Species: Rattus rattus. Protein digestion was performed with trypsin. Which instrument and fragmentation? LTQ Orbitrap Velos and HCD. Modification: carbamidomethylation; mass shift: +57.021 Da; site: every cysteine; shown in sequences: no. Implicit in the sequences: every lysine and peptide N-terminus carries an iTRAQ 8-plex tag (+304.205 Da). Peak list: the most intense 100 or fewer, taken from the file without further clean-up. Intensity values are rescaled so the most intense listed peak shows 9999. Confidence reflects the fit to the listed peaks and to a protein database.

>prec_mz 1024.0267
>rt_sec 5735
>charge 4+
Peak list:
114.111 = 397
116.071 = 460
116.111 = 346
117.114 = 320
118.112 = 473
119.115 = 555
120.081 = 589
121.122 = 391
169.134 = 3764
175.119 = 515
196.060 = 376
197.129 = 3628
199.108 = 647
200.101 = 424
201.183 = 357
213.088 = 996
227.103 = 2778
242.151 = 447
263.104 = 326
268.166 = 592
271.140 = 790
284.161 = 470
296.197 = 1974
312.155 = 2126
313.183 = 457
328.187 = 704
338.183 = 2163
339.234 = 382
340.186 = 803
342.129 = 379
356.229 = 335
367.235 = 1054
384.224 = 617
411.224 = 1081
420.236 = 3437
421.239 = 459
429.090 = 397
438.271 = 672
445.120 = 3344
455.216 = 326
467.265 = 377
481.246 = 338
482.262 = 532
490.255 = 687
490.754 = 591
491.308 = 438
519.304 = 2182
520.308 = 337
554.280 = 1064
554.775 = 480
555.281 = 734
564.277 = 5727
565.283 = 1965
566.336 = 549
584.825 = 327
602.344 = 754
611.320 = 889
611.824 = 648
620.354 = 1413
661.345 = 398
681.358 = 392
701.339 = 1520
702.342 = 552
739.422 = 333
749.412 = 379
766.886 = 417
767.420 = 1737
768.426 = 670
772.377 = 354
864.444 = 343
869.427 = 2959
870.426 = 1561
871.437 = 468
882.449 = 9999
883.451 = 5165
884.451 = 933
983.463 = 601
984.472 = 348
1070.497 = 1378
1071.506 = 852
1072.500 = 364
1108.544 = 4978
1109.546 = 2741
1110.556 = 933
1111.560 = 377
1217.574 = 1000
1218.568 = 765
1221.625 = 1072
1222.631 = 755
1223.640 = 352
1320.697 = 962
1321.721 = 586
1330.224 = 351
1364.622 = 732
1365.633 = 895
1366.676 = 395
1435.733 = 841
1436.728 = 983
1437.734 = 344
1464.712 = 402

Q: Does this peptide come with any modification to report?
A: None.

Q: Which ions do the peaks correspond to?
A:
m/z 114.111: reporter
m/z 116.111: reporter
m/z 117.114: reporter
m/z 118.112: reporter
m/z 119.115: reporter
m/z 121.122: reporter
m/z 169.134: internal-PV-CO
m/z 175.119: y1
m/z 197.129: internal-PV
m/z 199.108: internal-PE-CO
m/z 200.101: internal-AAG
m/z 213.088: internal-DP
m/z 227.103: internal-PE
m/z 242.151: internal-VAA
m/z 263.104: internal-FD
m/z 271.140: internal-AAGA
m/z 296.197: internal-PVV
m/z 312.155: internal-VDP
m/z 313.183: internal-AGAL
m/z 328.187: internal-LVD
m/z 338.183: y2
m/z 340.186: internal-PEL
m/z 342.129: internal-DPE
m/z 367.235: internal-PVVA
m/z 411.224: internal-VDPV
m/z 420.236: b1
m/z 421.239: b1 13C
m/z 438.271: internal-PVVAA
m/z 455.216: internal-DPEL
m/z 481.246: internal-VFFS
m/z 491.308: a2
m/z 519.304: b2
m/z 520.308: b2 13C
m/z 554.280: internal-PELVD
m/z 555.281: internal-PELVD 13C
m/z 564.277: y4
m/z 565.283: y4 13C
m/z 602.344: b3-H2O
m/z 620.354: b3
m/z 701.339: y5
m/z 702.342: y5 13C
m/z 739.422: a4
m/z 749.412: b4-H2O
m/z 767.420: b4
m/z 768.426: b4 13C
m/z 772.377: y6
m/z 864.444: b5-H2O
m/z 869.427: y7
m/z 870.426: y7 13C
m/z 871.437: y7 13C2
m/z 882.449: b5
m/z 883.451: b5 13C
m/z 884.451: b5 13C2
m/z 983.463: y8
m/z 984.472: y8 13C
m/z 1070.497: y9
m/z 1071.506: y9 13C
m/z 1072.500: y9 13C2
m/z 1108.544: b7
m/z 1109.546: b7 13C
m/z 1110.556: b7 13C2
m/z 1111.560: b7 13C3
m/z 1217.574: y10
m/z 1218.568: y10 13C
m/z 1221.625: b8
m/z 1222.631: b8 13C
m/z 1223.640: b8 13C2
m/z 1320.697: b9
m/z 1321.721: b9 13C
m/z 1364.622: y11
m/z 1365.633: y11 13C
m/z 1435.733: b10
m/z 1436.728: y28++

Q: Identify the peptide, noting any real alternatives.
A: DVTFDPELVDPVVAAGALATSSGIVFFSNPAHPEYR
P(correct): 0.99

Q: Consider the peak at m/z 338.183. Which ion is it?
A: Identity of m/z 338.183: y2 - the last 2 residues (YR), charge 1+.

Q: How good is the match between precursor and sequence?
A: Computed m/z 1024.0270, giving -0.2 ppm error.

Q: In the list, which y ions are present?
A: y1, y2, y4, y5, y6, y7, y8, y9, y10, y11 and y28.